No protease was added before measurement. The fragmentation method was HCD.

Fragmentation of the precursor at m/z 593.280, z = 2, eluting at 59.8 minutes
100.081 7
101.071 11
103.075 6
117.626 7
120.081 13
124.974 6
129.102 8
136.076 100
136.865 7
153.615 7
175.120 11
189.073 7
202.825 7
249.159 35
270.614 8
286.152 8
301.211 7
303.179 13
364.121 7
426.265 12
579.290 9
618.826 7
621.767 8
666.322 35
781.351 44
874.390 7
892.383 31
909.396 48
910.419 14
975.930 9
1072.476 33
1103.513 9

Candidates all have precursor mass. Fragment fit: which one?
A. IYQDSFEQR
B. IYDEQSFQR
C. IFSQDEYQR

Final answer: A, IYQDSFEQR.

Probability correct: 99%
Fragment annotation: immonium Y = 136.076, y6 = 781.351, a2 = 249.159, y5 = 666.322, y8 = 1072.476, y7-NH3 = 892.383, immonium F = 120.081, y2 = 303.179, immonium Q = 101.071, y1 = 175.120, y4 = 579.290, y2-NH3 = 286.152